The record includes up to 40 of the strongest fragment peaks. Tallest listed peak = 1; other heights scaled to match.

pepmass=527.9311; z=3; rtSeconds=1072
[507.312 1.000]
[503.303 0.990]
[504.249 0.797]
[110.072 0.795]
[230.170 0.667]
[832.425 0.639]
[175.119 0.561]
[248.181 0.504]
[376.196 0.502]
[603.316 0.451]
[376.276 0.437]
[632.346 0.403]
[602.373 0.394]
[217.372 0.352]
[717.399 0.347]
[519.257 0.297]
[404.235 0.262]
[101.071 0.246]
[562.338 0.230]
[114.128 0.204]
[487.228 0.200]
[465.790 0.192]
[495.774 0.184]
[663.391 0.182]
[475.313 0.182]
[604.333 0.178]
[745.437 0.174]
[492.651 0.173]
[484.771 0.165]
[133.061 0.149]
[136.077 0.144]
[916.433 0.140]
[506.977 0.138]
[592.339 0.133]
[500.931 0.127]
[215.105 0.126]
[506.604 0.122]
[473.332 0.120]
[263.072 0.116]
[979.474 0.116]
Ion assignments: 175.119: y1 +R, 376.196: y3 +SN, 504.249: y4 +Q, 603.316: y5 +V, 404.235: b2 +(tmt)-SS, 503.303: b3 +V, 602.373: b4 +V, 717.399: b5 +D, 832.425: b6 +D, 979.474: b7 +M(ox), 487.228: y4-NH3, 475.313: a3, 215.105: VD internal, 263.072: DM(ox) internal, 101.071: imm. Q, 230.170: cleaved tag
Likeliest peptide: (tmt)-SSVVDDM(ox)VQSNR
How sure: 0.99
Mods: a TMT 6/10/11-plex tag on the N-terminus and oxidation on M7 | Precursor mass error: +3.0 ppm | Bonds covered: 9 of 11 | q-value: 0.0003 | Taxon: Rattus norvegicus | Neutral mass: 1580.771 Da | Order not fixed by the main ion series: S1-S2, S10-N11

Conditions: organism=Rattus norvegicus. Recorded for this sample: material: adenohypophysis; multiplexed conditions: negative control and GnRH (gonadorelin) treated. Enzyme used for proteolysis: trypsin. Fragmentation by HCD; spectra measured on Q Exactive HF.